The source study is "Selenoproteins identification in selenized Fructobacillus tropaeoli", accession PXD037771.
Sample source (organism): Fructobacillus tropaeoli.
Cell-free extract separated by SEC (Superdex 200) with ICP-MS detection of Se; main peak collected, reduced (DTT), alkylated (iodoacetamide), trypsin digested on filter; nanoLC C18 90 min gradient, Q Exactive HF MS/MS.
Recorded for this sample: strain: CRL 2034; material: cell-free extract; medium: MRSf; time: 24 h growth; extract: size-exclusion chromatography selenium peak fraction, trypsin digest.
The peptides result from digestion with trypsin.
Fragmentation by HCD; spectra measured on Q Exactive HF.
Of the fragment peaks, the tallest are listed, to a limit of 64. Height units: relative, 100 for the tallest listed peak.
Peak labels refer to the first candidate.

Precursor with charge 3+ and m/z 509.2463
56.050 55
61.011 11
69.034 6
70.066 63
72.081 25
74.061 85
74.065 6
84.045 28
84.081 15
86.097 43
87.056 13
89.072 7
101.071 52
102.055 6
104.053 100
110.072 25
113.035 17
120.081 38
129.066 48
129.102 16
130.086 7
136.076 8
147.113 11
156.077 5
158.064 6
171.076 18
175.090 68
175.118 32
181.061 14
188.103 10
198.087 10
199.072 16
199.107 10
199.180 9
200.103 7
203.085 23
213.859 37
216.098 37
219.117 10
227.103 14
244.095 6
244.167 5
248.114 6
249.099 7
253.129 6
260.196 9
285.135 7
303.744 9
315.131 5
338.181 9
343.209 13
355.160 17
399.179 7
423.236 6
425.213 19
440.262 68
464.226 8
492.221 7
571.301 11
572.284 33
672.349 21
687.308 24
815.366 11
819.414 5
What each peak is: 175.118 -> y1 +R, 343.209 -> y3 +PA, 440.262 -> y4 +P, 571.301 -> y5 +M, 672.349 -> y6 +T, 819.414 -> y7 +F, 216.098 -> b2 +TN, 423.236 -> y4-NH3, 198.087 -> b2-H2O, 199.072 -> b2-NH3, 74.061 -> a1, 188.103 -> a2, 199.107 -> internal-PE-CO, 227.103 -> internal-PE, 285.135 -> internal-HF, 355.160 -> internal-PEQ, 492.221 -> internal-PEQH, 70.066 -> immonium P, 84.045 -> immonium E-H2O, 87.056 -> immonium N, 101.071 -> immonium Q, 102.055 -> immonium E, 104.053 -> immonium M, 110.072 -> immonium H, 120.081 -> immonium F
Sequence: TNPEQHFTMPPAR 99%
Modified residues: none; Chemical formula: C66H100N20O20S; Theoretical neutral mass: 1524.7143 Da; Mass error: +1.8 ppm; Matched intensity: 52%; Backbone bonds with an ion: 7 of 12; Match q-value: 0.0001; Order not fixed by the main ion series: T1-N2, P3-H6, P11-A12
Looks chimeric with: MAQDFSYR, 2+, precursor 509.23. Ions: 203.085 -> b2, 338.181 -> y2, 425.213 -> y3, 572.284 -> y4, 687.308 -> y5, 815.366 -> y6